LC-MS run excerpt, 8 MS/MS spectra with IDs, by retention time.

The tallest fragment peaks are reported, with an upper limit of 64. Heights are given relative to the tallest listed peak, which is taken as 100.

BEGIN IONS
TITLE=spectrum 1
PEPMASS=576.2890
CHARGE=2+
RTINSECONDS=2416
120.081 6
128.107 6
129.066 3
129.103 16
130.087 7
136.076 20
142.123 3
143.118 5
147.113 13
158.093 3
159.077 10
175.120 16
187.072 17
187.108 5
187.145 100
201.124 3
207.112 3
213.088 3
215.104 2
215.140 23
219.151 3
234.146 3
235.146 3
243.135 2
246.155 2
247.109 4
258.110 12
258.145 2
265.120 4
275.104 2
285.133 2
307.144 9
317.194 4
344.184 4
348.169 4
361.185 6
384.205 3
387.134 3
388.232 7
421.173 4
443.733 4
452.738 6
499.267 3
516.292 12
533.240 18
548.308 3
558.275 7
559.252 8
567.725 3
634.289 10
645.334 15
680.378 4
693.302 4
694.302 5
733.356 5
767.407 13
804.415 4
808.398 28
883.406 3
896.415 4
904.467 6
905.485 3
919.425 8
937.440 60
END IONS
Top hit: TIEYEQAAAR [high, 99%]
Annotation:
ion	m/z
a2	187.145
y8	937.440
y7	808.398
b2	215.140
imm. Y	136.076
y1	175.120
y6	645.334
y5	516.292
y8-18	919.425
y4	388.232
b3	344.184
y3	317.194
y1-17	158.093
y5-17	499.267
y2	246.155
int(IE)	243.135
Probable second peptide in the scan: DAAYVTPEC[Carbamidomethyl]K, charge 2, m/z 577.26; its peaks: y1 147.113, b2 187.072, b3 258.110, y2 307.144, b4 421.173, y4 533.240, y5 634.289, y6 733.356, y7 896.415

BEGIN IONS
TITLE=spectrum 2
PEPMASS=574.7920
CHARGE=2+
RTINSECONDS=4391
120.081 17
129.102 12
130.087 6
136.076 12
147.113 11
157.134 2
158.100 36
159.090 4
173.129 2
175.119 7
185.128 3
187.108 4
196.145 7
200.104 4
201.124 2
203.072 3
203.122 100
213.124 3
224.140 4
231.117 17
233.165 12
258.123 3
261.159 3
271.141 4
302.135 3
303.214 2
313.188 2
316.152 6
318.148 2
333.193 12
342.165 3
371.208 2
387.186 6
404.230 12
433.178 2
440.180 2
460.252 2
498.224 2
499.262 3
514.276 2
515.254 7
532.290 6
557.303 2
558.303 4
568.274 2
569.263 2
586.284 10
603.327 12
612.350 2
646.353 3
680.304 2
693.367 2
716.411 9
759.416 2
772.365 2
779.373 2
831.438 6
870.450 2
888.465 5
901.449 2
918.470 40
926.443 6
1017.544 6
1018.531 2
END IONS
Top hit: MVSDIAQAWK [high, 99%]
Annotation:
ion	m/z
a2	203.122
y8	918.470
b2	231.117
y2	333.193
y3	404.230
y5	603.327
y1-18	129.102
y1	147.113
y6	716.411
y7	831.438
y9	1017.544
int(SDI)	316.152
y4	532.290
int(SDIA)	387.186
y1-17	130.087
int(AQ)	200.104
int(AQA)	271.141
int(VS)	187.108
imm. W	159.090
int(IA)	185.128
int(VSD)	302.135
int(AW)	258.123
b3	318.148
b4	433.178
int(IAQ)	313.188
int(IA-28)	157.134
y4-18	514.276
y8-17	901.449

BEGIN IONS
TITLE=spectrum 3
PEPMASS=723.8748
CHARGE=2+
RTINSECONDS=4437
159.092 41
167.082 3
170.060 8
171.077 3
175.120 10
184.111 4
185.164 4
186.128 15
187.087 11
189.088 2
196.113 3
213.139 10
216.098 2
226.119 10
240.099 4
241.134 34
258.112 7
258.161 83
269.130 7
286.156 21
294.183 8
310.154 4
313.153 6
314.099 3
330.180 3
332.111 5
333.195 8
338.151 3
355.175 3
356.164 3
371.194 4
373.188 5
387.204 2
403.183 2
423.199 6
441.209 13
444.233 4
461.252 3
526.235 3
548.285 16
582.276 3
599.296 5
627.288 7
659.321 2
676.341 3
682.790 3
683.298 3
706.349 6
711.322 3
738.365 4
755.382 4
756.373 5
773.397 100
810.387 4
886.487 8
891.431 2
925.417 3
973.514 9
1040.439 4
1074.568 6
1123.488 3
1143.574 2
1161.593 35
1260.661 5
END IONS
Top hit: WVSTSIPQSQWK [high, 99%]
Annotation:
ion	m/z
y6	773.397
a2	258.161
imm. W	159.092
y10	1161.593
b2	286.156
y4	548.285
int(PQSQ)	441.209
int(PQ)	226.119
y8	973.514
y7	886.487
y2	333.195
int(PQSQW)	627.288
y9	1074.568
int(PQS)	313.153
b3	373.188
y11	1260.661
y6-17	756.373
y6-18	755.382
y3	461.252
b3-18	355.175
int(ST-18)	171.077
y5	676.341
y6^2	387.204
y10-18	1143.574
int(QS)	216.098
int(ST)	189.088
y5-17	659.321

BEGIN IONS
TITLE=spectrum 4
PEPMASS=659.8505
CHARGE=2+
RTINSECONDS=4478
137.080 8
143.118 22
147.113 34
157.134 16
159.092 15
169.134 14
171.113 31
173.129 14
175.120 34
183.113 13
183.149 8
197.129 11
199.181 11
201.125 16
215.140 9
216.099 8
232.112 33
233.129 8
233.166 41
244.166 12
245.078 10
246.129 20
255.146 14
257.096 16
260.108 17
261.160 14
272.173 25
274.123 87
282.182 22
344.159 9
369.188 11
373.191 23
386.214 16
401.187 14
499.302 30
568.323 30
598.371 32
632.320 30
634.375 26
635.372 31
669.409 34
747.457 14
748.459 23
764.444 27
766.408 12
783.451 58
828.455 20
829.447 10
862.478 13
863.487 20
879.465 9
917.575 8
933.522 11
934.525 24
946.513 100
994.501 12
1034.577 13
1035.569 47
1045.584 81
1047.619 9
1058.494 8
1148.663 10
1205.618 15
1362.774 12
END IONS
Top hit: IC[Carbamidomethyl]VYNAVINPR [high, 99%]
Annotation:
ion	m/z
y8	946.513
b2	274.123
y9	1045.584
y7	783.451
y6	669.409
y1	175.120
int(C[Carbamidomethyl]V-28)	232.112
y5	598.371
int(AV)	171.113
y4	499.302
y2	272.173
b3	373.191
int(AV-28)	143.118
a2	246.129
int(C[Carbamidomethyl]V)	260.108
y3	386.214
y10	1205.618
y2-17	255.146
y3-17	369.188

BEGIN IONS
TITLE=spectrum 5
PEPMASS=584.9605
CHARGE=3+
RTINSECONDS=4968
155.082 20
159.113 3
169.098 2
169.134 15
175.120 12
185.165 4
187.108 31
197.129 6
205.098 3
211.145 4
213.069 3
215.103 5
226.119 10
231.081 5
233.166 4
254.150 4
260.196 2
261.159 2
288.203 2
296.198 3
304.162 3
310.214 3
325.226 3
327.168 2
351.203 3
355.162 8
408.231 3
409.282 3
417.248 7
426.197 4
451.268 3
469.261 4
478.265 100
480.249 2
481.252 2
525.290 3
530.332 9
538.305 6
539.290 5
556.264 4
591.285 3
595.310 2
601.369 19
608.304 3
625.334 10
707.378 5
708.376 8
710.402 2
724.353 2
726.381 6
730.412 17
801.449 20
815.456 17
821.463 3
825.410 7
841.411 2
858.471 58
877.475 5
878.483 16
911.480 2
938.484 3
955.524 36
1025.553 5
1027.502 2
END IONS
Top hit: IPVVSVDDSDTSSYIR [fairly high, 90%]
Annotation:
ion	m/z
y1	175.120
y5	625.334
y6-18	708.376
y6	726.381
y4	538.305
b2	211.145
y5-17	608.304
b3	310.214
y5-18^2	304.162
b4	409.282
y3	451.268
b7	710.402
y7	841.411
y2	288.203
b10	1027.502
Probable second peptide in the scan: DVPGAEALLER, charge 2, m/z 585.31; its peaks: b2 215.103, y3 417.248, y4 530.332, y5 601.369, y6 730.412, y7 801.449, y8 858.471, y9 955.524

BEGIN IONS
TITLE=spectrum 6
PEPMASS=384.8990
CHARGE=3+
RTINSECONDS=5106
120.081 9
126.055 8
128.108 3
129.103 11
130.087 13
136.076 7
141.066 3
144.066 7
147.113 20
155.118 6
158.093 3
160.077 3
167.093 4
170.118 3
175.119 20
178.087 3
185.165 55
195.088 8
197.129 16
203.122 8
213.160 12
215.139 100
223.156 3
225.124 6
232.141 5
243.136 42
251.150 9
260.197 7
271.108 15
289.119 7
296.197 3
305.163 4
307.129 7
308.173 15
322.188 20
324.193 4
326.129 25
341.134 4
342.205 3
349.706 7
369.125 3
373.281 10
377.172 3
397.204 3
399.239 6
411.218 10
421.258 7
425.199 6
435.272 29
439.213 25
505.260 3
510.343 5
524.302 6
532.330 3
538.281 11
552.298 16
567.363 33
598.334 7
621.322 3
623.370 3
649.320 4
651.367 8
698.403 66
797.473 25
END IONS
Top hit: LELVMGHLLK [high, 99%]
Annotation:
ion	m/z
a2	215.139
y6	698.403
int(LV-28)	185.165
b2	243.136
y5	567.363
int(MGH)	326.129
int(MGHL)	439.213
y7	797.473
y1	147.113
int(GHL)	308.173
y1-17	130.087
int(LV)	213.160
y1-18	129.103
y3	373.281
int(HL)	251.150
int(GH)	195.088
y6^2	349.706
y2	260.197
int(GHLL)	421.258
y7^2	399.239
int(VMGH)	425.199
b2-18	225.124
y4	510.343
int(GH-28)	167.093
int(ELV-18)	324.193
int(HL-28)	223.156
int(ELV)	342.205

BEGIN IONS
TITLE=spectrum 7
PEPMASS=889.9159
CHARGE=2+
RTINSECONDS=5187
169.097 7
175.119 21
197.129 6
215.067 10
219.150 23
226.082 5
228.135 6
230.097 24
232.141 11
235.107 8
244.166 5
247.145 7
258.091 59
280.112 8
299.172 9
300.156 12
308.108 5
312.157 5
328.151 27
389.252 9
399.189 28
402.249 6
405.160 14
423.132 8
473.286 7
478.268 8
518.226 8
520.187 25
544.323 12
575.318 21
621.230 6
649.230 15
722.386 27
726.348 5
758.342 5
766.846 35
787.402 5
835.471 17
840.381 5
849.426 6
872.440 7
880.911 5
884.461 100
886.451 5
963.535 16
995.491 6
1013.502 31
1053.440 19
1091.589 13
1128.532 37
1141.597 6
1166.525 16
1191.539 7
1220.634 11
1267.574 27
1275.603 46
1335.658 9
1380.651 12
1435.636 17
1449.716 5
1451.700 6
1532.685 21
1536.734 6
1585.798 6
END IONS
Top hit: VFPC[Carbamidomethyl]FDEPNEAANIR [high, 99%]
Annotation:
ion	m/z
y8	884.461
int(PC[Carbamidomethyl])	258.091
y11	1275.603
y10	1128.532
y13^2	766.846
y9	1013.502
int(PC[Carbamidomethyl]FD)	520.187
int(PC[Carbamidomethyl]-28)	230.097
a2	219.150
y13	1532.685
y1	175.119
y12	1435.636
int(PC[Carbamidomethyl]FDE)	649.230
int(FPC[Carbamidomethyl])	405.160
y5	544.323
int(ANI)	299.172
int(C[Carbamidomethyl]FD)	423.132
int(C[Carbamidomethyl]F-28)	280.112
b2	247.145
y4	473.286
y3	402.249
int(NI)	228.135
y9-18	995.491
int(C[Carbamidomethyl]F)	308.108
prec-18^2	880.911
y14^2	840.381
y7	787.402
Probable second peptide in the scan: ENSNDEQQLFGELTR, charge 2, m/z 890.41; its peaks: y3 389.252, y5 575.318, y6 722.386, y7 835.471, y8 963.535, y9 1091.589, y10 1220.634, y11 1335.658, y13 1536.734

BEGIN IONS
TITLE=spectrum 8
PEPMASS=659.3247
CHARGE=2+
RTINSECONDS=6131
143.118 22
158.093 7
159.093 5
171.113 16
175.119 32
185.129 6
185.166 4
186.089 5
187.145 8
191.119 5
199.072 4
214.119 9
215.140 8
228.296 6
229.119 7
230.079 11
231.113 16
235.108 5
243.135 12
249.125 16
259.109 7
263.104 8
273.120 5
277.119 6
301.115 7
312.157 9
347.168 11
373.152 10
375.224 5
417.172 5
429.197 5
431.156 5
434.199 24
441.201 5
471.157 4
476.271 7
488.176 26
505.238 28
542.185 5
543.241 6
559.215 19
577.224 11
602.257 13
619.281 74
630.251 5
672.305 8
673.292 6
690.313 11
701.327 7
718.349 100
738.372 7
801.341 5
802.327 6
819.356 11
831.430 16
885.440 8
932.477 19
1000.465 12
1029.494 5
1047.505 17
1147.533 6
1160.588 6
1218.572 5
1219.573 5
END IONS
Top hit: VAFDFDFTVEK [fairly high, 90%]
Annotation:
ion	m/z
a2	143.118
b2	171.113
y8	1000.465
y7	885.440
y6	738.372
y4	476.271
y9	1147.533
y10 isotope	1219.573
y10	1218.572
y3	375.224
Probable second peptide in the scan: EFNDALELDTIVNASGDR, charge 3, m/z 660.32; its peaks: y1 175.119, b2 277.119, y3 347.168, y4 434.199, y5 505.238, b5 577.224, y6 619.281, b6 690.313, y7 718.349, b7 819.356, y8 831.430, y9 932.477, y10 1047.505, y11 1160.588

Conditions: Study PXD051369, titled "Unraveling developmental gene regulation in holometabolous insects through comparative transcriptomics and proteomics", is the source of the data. The sample originates from Bombyx mori. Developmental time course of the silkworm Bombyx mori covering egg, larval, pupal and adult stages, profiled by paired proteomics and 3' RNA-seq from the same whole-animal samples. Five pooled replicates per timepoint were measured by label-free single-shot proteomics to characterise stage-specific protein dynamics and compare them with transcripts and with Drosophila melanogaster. Peptides were produced with trypsin as the protease. Spectra were recorded on Orbitrap Exploris 480 using HCD fragmentation.